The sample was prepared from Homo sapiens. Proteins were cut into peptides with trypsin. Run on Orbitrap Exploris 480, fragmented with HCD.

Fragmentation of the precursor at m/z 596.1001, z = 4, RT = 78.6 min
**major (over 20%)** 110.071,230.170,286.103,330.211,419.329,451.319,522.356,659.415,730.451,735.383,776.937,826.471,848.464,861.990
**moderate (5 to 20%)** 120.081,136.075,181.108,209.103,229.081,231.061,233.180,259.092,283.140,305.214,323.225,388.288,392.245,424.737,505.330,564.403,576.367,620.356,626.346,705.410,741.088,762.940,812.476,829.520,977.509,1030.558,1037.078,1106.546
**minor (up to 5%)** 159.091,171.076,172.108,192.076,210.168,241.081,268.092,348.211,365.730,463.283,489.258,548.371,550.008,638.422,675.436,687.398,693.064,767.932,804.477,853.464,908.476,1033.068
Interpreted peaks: 110.071: imm H, 181.108: AH-CO internal, 209.103: AH internal, 231.061: DD internal, 305.214: cleaved tag, 330.211: y3^2, 365.730: y4^2, 392.245: b1, 451.319: y1, 505.330: b2, 522.356: y2, 548.371: E[+14.0157]K[+304.2071]-CO internal, 576.367: E[+14.0157]K[+304.2071] internal, 620.356: b3, 659.415: y3, 675.436: E[+14.0157]K[+304.2071]V internal, 687.398: EE[+14.0157]K[+304.2071]-H2O internal, 705.410: EE[+14.0157]K[+304.2071] internal, 730.451: y4, 735.383: b4, 767.932: b8-H2O^2, 776.937: b8^2, 804.477: EE[+14.0157]K[+304.2071]V internal, 826.471: b9^2, 829.520: y5, 848.464: b5, 861.990: b10^2, 977.509: b6
Interpretation: [+304.2071]-SIDDLEE[+14.0157]K[+304.2071]VAHAK[+304.2071]
Est. probability: 90%
Chemical formula: C87[13C]21H180N20[15N]6O32; Calculated mass: 2380.3784 Da; Mass error: -3.0 ppm; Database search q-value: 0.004; Residues the ladder does not order: E7-K8